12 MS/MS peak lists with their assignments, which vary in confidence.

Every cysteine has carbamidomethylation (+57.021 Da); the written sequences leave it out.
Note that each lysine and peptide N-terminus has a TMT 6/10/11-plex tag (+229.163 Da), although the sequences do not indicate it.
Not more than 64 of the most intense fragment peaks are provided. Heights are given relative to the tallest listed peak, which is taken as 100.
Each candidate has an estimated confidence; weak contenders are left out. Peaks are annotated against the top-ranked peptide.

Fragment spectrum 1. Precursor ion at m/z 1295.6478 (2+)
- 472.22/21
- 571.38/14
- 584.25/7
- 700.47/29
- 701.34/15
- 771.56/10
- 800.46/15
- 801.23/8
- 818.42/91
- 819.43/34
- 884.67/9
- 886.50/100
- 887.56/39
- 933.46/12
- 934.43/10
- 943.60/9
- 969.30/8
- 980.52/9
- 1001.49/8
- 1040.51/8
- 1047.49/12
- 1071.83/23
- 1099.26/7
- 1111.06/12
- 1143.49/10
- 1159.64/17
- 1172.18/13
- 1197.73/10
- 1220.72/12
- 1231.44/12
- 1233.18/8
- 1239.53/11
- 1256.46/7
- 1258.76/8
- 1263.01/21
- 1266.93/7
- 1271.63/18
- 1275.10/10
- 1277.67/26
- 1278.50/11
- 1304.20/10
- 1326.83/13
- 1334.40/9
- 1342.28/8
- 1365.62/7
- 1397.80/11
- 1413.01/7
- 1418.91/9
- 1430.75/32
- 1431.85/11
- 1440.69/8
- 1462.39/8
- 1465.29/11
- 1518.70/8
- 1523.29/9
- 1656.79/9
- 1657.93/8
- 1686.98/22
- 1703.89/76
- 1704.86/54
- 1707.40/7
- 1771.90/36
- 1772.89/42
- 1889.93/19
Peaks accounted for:
y7 818.42
y8 +D 933.46
y10 +IL 1159.64
y13 +TEE 1518.70
y15 +GQ 1703.89
y17 +AD 1889.93
b3 +IEV 571.38
b4 +E 700.47
b5 +A 771.56
b6 +D 886.50
b7 +G 943.60
b11 1430.75
b13 +IL 1656.79
b14 +D 1771.90
y7-H2O 800.46
y11-NH3 1271.63
b2 or y4-NH3 472.22
b4 isotope 701.34
y7 isotope 819.43
b6 isotope 887.56
b11 isotope 1431.85
b13 isotope 1657.93
y15 isotope 1704.86
b14 isotope 1772.89
Possible peptides:
#1 IEVEADGQTEEILDSQNLNSR via the M+1 peak (prob. 99%)

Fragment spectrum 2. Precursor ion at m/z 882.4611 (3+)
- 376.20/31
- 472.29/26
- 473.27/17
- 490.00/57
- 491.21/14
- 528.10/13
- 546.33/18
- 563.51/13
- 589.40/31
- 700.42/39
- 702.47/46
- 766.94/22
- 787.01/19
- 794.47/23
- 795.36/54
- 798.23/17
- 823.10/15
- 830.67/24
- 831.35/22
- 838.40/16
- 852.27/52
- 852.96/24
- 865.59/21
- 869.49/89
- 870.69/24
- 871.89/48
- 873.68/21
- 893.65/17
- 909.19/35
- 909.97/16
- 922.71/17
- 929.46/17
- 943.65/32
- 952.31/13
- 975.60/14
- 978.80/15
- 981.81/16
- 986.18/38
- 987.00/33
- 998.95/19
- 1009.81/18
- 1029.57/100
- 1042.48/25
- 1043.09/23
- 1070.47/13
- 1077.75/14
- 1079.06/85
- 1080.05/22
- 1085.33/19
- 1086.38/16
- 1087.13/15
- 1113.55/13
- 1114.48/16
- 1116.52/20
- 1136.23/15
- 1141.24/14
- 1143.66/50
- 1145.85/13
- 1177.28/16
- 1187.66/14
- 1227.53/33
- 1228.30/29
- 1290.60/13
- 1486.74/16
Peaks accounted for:
y5 589.40
y6 +L 702.47
y7 +Q 830.67
y8 +L 943.65
b4 700.42
b12++ 766.94
b13++ +G 795.36
b14++ +I 852.27
Possible peptides:
#1 ELDLSNN[+0.9840]CLGDAGILQLVESVR (prob. 45%)
#2 ELDLSN[+0.9840]NCLGDAGILQLVESVR (prob. 45%)

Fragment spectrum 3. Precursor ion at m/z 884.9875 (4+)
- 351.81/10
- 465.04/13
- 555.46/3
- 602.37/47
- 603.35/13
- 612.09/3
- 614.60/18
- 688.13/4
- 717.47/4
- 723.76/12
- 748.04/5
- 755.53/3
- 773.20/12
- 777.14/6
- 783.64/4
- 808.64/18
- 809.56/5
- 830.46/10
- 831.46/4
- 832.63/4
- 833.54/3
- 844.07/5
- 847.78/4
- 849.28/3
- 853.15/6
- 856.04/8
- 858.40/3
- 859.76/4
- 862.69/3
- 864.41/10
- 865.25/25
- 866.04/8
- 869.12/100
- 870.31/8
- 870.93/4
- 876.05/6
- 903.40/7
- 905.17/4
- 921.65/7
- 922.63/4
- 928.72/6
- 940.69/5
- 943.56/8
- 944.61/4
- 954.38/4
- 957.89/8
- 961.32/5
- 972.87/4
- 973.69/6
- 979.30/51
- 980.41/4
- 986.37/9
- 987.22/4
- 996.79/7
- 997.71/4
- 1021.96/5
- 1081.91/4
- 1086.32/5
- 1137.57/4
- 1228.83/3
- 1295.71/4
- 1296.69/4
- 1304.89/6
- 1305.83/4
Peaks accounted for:
y6 602.37
y7 +D 717.47
y8 +I 830.46
y9 +I 943.56
y11 +GH 1137.57
y13 +GT 1295.71
y15++ +QA 748.04
y16++ +A 783.64
y20++ 996.79
y26++ 1304.89
b2++ +KD 351.81
b4 +LL 928.72
b4++ 465.04
b7++ +PSD 614.60
b9++ +M[+15.9949]A 723.76
b10++ +V 773.20
b11++ +A 808.64
b14++ +LLE 986.37
b20++ 1228.83
b24+++ 979.30
b12++ or b21+++ 865.25
y6 isotope 603.35
y8 isotope 831.46
y9 isotope 944.61
Possible peptides:
#1 KDLLPSDM[+15.9949]AVALLEAQAGTGHIIDPATSAR via the M+1 peak (prob. 98%)

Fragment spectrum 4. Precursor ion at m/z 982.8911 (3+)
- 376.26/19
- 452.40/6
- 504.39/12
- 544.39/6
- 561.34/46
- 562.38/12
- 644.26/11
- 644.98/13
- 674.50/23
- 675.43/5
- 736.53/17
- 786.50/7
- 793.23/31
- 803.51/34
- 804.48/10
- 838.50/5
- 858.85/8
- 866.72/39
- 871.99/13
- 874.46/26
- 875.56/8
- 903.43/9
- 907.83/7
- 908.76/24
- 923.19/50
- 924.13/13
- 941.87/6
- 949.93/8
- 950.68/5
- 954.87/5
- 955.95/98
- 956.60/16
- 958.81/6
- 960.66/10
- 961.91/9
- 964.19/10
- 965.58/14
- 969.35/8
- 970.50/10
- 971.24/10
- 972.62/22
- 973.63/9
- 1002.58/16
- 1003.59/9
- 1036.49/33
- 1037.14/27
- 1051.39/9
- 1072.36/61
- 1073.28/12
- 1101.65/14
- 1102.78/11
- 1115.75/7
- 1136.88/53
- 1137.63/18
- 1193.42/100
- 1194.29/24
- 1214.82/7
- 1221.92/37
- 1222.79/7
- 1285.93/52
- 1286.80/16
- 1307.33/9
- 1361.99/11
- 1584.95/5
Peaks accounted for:
y1 +K 376.26
y2 +Q 504.39
y3 +G 561.34
y4 +I 674.50
y5 +E 803.51
y6 +A 874.46
y7 +Q 1002.58
y8 +V 1101.65
y9 +I 1214.82
b5 903.43
b5++ 452.40
b9++ 644.26
b11++ +AL 736.53
b12 +I 1584.95
b12++ 793.23
b13++ +F 866.72
b14++ +I 923.19
b15++ +V 972.62
b16++ +Q 1036.49
b17++ +A 1072.36
b18++ +E 1136.88
b19++ +I 1193.42
b20++ +G 1221.92
b21++ +Q 1285.93
y3-NH3 544.39
y5-NH3 786.50
y3 isotope 562.38
y4 isotope 675.43
y5 isotope 804.48
y6 isotope 875.56
y7 isotope 1003.59
y8 isotope 1102.78
Possible peptides:
#1 LRECDGLVDALIFIVQAEIGQK via the M+1 peak (prob. 99%)

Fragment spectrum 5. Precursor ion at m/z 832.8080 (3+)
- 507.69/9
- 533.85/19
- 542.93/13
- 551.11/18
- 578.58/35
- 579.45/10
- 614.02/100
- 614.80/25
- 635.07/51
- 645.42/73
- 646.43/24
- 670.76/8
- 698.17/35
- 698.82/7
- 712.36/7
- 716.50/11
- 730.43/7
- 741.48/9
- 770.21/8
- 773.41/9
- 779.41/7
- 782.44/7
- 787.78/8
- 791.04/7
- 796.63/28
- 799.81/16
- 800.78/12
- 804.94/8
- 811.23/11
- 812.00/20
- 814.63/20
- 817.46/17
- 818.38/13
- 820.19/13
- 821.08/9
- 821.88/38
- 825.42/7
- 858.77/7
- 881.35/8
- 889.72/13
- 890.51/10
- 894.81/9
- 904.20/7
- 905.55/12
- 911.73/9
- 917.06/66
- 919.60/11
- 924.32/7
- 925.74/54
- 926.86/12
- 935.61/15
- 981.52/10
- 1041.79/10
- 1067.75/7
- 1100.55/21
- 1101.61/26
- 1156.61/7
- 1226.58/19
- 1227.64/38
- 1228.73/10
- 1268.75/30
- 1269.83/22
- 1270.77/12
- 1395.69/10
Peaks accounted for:
y4 645.42
y5 +A 716.50
y6 +T 817.46
y9 +PVS 1100.55
y11 +PA 1268.75
y11++ 635.07
y14++ +AAA 741.48
b8++ 542.93
b9++ +A 578.58
b10 +A 1226.58
b10++ 614.02
b12++ +PA 698.17
b17++ 925.74
y20-H2O++ 1067.75
y4 isotope 646.43
y11 isotope 1269.83
Possible peptides:
#1 IFLHDASAAAPAPVSTAPATK via the M+2 peak (prob. 99%)

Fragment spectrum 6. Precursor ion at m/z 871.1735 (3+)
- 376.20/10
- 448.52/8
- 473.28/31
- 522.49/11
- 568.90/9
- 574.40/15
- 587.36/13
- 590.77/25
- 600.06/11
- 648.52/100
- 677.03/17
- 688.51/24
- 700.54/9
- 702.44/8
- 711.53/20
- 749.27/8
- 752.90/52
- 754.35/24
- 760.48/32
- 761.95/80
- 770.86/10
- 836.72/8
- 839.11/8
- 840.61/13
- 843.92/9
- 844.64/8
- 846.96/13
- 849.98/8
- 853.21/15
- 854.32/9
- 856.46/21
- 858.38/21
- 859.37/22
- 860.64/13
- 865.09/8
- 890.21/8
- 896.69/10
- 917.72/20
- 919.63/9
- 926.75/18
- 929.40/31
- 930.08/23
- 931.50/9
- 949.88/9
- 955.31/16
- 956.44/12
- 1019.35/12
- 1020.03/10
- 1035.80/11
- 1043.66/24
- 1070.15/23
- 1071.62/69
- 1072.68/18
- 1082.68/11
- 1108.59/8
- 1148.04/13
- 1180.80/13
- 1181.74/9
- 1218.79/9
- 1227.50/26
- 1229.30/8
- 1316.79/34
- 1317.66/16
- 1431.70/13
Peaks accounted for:
y1 +K 376.20
y2 +P 473.28
y3 +T 574.40
y5 +GE 760.48
y8 +PTL 1071.62
y11 +GST 1316.79
y12 +N[+0.9840] 1431.70
y14++ +FH 858.38
b2 +KI 700.54
b4 +PV 896.69
b5 +F 1043.66
b5++ 522.49
b6 +H 1180.80
b7++ +N[+0.9840] 648.52
b8++ +G 677.03
b10++ +ST 770.86
b13++ +PTL 926.75
b14++ +G 955.31
b15++ +E 1020.03
b16++ +T 1070.15
y6-NH3 856.46
b9-H2O++ 711.53
b10-H2O++ 761.95
b13-H2O++ 917.72
y8 isotope 1072.68
b6 isotope 1181.74
y11 isotope 1317.66
Possible peptides:
#1 KIPVFHN[+0.9840]GSTPTLGETPK (prob. 99%)

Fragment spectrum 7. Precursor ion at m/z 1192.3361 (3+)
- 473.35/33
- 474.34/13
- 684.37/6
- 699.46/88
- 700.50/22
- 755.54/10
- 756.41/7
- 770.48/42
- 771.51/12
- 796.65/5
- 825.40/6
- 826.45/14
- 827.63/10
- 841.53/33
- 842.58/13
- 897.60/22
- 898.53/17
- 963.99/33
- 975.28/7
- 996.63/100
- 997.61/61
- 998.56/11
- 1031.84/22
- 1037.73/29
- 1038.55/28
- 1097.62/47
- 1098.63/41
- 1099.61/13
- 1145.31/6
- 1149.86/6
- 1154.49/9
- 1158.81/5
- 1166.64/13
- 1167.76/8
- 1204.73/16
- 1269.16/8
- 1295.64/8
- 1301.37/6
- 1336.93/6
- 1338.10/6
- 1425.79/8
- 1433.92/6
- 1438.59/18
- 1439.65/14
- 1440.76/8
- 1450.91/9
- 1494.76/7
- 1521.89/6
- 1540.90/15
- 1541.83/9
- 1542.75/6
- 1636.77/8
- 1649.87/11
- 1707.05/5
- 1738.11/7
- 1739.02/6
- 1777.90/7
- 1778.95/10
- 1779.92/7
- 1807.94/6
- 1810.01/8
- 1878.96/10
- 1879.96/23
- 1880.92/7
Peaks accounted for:
y2 +PK 473.35
y4 +PE 699.46
y5 +A 770.48
y6 +A 841.53
y8 +PV 1037.73
y9 +E 1166.64
y10 +E 1295.64
y12 +AQ 1494.76
y15 +TTL 1810.01
y21++ 1154.49
b6 684.37
b7 +A 755.54
b8 +A 826.45
b9 +A 897.60
b10 +V 996.63
b11 +T 1097.62
b14 +PAA 1336.93
b17++ +IAA 796.65
y2 isotope 474.34
y4 isotope 700.50
y5 isotope 771.51
y6 isotope 842.58
b10 isotope 997.61
b11 isotope 1098.63
y9 isotope 1167.76
b14 isotope 1338.10
Possible peptides:
#1 AVAAAAAAAVTPAAIAAATTTLAQEEPVAAPEPK via the M+2 peak (prob. 95%)

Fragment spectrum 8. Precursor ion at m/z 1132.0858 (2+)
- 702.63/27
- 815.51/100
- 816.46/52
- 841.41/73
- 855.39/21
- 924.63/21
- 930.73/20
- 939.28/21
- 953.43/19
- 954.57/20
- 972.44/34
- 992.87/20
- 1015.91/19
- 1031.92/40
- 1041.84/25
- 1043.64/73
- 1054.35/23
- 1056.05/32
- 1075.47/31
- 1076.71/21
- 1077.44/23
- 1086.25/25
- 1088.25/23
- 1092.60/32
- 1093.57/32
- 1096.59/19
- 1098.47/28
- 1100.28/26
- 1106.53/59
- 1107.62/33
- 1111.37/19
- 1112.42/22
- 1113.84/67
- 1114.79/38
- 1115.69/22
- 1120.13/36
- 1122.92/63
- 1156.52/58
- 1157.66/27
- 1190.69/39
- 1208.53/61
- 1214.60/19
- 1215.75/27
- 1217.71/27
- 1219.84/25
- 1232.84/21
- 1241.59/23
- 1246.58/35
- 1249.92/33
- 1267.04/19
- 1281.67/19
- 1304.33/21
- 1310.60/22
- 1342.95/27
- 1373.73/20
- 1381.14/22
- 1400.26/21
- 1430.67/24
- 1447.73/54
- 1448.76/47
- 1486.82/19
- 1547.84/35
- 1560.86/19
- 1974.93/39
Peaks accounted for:
y7 815.51
y9 +LD 1043.64
y10 +L 1156.52
y13 +SQD 1486.82
b7 1106.53
b10 +LLD 1447.73
b11 +L 1560.86
b15 1974.93
b10-NH3 1430.67
parent-H2O++ 1122.92
y7 isotope 816.46
b7 isotope 1107.62
y10 isotope 1157.66
b10 isotope 1448.76
Possible peptides:
#1 TMWQSQDLLDLGLEDLR via the M+1 peak (prob. 85%)

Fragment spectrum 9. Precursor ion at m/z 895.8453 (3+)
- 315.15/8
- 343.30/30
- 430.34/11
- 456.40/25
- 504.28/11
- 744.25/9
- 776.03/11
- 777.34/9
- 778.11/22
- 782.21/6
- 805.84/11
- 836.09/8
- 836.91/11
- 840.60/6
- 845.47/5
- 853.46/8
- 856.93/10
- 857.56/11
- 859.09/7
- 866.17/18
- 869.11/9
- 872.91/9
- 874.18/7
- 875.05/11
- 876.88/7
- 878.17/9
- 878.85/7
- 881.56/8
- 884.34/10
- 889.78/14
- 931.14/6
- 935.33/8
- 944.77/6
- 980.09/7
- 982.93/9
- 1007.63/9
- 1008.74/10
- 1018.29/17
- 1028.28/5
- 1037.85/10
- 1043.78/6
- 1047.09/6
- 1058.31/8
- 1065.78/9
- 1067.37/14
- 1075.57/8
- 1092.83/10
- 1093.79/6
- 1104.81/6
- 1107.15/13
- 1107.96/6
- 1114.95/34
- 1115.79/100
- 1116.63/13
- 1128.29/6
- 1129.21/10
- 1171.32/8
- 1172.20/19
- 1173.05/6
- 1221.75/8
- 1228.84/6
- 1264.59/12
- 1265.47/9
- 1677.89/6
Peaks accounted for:
y4 430.34
y12 1221.75
y17 1677.89
y18++ +K 1018.29
y20++ +PP 1114.95
b1 +L 343.30
b2 +L 456.40
b5++ +PPK 504.28
b6 +P 1104.81
b11++ 805.84
b12++ +T 856.93
b17++ 1092.83
b18++ +A 1128.29
y3-H2O or a1 315.15
b15++ or b5 1007.63
parent-H2O+++ 889.78
Possible peptides:
#1 LLPPKPSSQGFTNSTVAAPSAR via the M+1 peak (prob. 98%)

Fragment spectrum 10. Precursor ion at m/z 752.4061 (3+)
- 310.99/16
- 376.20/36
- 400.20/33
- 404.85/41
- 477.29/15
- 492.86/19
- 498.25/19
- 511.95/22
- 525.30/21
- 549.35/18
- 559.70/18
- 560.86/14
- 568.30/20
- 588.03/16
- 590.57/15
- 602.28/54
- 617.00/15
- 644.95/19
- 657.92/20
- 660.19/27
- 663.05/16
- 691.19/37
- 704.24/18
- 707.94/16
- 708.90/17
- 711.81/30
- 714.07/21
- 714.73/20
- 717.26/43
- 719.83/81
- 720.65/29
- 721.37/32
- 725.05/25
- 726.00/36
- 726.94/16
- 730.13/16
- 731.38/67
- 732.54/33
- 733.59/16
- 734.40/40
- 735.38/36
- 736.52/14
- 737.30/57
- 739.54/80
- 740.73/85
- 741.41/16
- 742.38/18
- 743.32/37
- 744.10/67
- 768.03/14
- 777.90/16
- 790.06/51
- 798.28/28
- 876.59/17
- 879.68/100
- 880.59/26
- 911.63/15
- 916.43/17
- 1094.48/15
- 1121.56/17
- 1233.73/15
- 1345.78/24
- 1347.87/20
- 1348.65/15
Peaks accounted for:
y1 +K 376.20
y2 +T 477.29
y3 +L 590.57
y4 +T 691.19
y10 1233.73
b2 +TS[+79.9663] 498.25
b5++ +PGR 404.85
b9++ 617.00
b2-H3PO4 400.20
b7++ or y8++ 511.95
b8++ or b9-H3PO4++ 568.30
y15++ or y6 879.68
parent-H3PO4+++ 719.83
Possible peptides:
#1 TS[+79.9663]PGRVDLPGSSTTLTK (prob. 95%)

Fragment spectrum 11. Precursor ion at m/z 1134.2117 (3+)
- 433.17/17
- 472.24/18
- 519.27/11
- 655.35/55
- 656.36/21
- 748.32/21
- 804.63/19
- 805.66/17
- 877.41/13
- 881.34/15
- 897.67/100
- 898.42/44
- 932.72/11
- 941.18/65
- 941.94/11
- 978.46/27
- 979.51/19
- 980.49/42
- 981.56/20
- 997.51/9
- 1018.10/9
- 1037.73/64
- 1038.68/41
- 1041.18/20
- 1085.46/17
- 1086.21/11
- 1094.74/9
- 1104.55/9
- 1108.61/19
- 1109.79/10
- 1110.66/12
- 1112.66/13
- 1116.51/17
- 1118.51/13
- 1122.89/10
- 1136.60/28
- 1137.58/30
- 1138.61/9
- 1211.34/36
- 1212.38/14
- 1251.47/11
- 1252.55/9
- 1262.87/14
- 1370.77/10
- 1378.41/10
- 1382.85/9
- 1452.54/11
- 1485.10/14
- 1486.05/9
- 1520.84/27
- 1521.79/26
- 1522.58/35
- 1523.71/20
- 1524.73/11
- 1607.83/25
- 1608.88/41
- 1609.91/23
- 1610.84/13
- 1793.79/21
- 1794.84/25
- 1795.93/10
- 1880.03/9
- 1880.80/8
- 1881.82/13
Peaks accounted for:
y3 +EER 433.17
y6 +TDV 748.32
y7 +E 877.41
y8 +T 978.46
y10 +SW 1251.47
y13 +PSS 1522.58
y16 +PSS 1793.79
y16++ 897.67
y17++ +S 941.18
y18++ +L 997.51
y19++ +S 1041.18
y23++ 1211.34
b5 655.35
b7 +PE 881.34
b8 +V 980.49
b9 +G 1037.73
b10 +V 1136.60
b14 1520.84
b15 +S 1607.83
b15++ 804.63
b24++ 1262.87
b28++ 1485.10
a10 1108.61
b5 isotope 656.36
y8 isotope 979.51
b8 isotope 981.56
b9 isotope 1038.68
y10 isotope 1252.55
b14 isotope 1521.79
y13 isotope 1523.71
y16 isotope 1794.84
Possible peptides:
#1 PGAAEPEVGVPSSLSPSSPSSSWTETDVEER (prob. 99%)

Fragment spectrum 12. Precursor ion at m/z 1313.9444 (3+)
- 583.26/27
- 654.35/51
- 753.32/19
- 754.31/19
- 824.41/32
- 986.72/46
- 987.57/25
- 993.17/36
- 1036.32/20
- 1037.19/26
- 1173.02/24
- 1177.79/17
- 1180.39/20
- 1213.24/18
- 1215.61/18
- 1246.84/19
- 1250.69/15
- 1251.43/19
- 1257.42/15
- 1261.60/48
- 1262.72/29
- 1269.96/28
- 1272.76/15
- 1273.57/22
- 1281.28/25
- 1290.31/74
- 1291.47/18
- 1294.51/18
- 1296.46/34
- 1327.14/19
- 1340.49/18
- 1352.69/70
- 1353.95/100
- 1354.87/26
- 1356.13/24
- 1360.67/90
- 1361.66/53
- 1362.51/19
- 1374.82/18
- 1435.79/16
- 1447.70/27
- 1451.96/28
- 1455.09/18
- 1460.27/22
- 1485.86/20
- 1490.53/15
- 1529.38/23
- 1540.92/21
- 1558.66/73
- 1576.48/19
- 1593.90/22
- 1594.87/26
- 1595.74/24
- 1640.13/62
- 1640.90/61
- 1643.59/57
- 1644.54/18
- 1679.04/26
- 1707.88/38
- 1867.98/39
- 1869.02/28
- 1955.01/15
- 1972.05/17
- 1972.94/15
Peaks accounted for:
y5 583.26
y6 +A 654.35
y7 +V 753.32
y8 +A 824.41
y13 1352.69
y19++ 993.17
y20++ +S 1036.32
y22++ +LC 1173.02
y23++ +F 1246.84
y24++ +S 1290.31
y28++ 1460.27
b10 1261.60
b11 +V 1360.67
b12 +S 1447.70
b13 +F 1594.87
b14 +L 1707.88
b15 +C 1867.98
b16 +S 1955.01
b22++ 1294.51
b27++ 1558.66
b28++ +A 1593.90
b29++ +V 1643.59
b30++ +A 1679.04
y24-H2O++ 1281.28
b25-H2O++ 1435.79
b10 isotope 1262.72
b11 isotope 1361.66
b13 isotope 1595.74
b15 isotope 1869.02
Possible peptides:
#1 IGESEDCAGIVSFLCSPDASYVN[+0.9840]GENIAVAGYSTR via the M+1 peak (prob. 80%)
#2 IGESEDCAGIVSFLCSPDASYVNGEN[+0.9840]IAVAGYSTR via the M+1 peak (prob. 10%)

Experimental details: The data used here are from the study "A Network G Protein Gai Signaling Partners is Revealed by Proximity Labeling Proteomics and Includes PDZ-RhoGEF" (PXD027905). Sample from Homo sapiens. Protease used: trypsin. Data were collected with CID fragmentation on Orbitrap Fusion. Fragments were measured at unit resolution, so match them within 0.5 m/z.